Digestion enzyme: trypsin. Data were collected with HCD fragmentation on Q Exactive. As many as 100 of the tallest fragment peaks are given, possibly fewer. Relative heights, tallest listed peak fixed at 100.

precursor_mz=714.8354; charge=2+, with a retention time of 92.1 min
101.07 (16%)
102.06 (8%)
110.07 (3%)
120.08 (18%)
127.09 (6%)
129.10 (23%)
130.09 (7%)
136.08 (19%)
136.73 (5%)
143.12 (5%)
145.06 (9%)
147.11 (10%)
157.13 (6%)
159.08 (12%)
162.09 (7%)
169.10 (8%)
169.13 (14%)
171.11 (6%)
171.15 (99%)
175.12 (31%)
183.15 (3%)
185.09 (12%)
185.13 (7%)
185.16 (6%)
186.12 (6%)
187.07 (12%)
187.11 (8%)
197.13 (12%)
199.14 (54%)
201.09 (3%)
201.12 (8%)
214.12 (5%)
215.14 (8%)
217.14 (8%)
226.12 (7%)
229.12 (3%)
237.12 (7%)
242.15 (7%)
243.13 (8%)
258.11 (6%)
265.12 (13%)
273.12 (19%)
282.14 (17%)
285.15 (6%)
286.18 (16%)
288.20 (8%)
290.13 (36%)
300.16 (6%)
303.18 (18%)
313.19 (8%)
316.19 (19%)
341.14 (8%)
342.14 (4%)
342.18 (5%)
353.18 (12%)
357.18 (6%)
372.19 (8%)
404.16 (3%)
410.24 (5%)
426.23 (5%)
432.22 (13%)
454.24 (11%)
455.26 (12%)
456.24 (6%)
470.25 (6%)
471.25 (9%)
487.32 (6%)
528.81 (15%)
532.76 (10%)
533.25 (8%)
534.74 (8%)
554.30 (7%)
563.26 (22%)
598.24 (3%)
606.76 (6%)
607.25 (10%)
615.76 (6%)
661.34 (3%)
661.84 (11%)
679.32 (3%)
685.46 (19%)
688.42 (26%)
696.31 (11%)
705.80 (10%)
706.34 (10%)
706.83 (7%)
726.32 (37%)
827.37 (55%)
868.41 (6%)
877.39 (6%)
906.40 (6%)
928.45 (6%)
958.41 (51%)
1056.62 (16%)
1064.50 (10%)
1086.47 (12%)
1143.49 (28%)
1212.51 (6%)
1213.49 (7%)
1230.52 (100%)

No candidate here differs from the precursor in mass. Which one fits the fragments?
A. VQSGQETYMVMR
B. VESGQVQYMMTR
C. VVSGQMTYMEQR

C; VVSGQMTYMEQR. Totals of matched b and y ions: 2 for A, 3 for B and 14 for C.

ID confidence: near certain
Ions assigned:
175.12,y_1
303.18,y_2
432.22,y_3
563.26,y_4
726.32,y_5
827.37,y_6
958.41,y_7
1086.47,y_8
1143.49,y_9
1230.52,y_10
615.76,y_10++
199.14,b_2
286.18,b_3
471.25,b_5
534.74,y_8-H2O++
1212.51,y_10-H2O
1213.49,y_10-NH3
606.76,y_10-H2O++
607.25,y_10-NH3++
171.15,a_2
145.06,internal-SG
169.10,internal-VS-H2O
187.11,internal-VS
237.12,internal-TY-CO
258.11,internal-EQ
265.12,internal-TY
273.12,internal-SGQ
372.19,internal-VSGQ
404.16,internal-SGQM
101.07,Imm-Q
102.06,Imm-E
136.08,Imm-Y